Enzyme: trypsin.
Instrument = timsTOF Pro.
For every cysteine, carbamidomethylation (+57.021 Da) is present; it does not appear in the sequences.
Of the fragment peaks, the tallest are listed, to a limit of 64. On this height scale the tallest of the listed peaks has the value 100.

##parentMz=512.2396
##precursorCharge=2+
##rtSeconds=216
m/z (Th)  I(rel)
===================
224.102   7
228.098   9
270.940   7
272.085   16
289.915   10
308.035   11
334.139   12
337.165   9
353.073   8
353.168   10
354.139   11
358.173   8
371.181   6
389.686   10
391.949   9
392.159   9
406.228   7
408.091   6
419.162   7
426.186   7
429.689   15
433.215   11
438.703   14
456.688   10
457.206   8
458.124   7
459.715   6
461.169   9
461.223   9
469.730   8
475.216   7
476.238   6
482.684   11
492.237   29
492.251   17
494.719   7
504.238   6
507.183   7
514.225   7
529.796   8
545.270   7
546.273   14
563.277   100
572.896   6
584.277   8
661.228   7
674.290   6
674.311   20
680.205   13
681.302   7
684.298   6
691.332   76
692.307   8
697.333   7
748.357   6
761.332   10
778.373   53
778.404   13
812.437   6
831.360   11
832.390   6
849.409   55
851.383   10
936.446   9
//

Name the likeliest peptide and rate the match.
1. SSASQASTER	0.99

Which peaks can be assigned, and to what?
ion	m/z
b3-H2O	228.10
y6-H2O^2	337.17
int ASQA	358.17
y7^2	389.69
y9-H2O^2	459.72
y4-NH3	475.22
y4	492.24
b6-H2O	514.23
y5-H2O	545.27
y5	563.28
y6-NH3	674.31
y6	691.33
y7-NH3	761.33
y7	778.37
b9-H2O	831.36
y8-NH3	832.39
y8	849.41
y9	936.45

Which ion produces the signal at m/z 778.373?
The annotation at m/z 778.373 is y7, which stands for the last 7 residues (SQASTER), charge 1+.

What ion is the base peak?
The peak at m/z 563.277 is assigned to y5, which represents the last 5 residues (ASTER), charge 1+.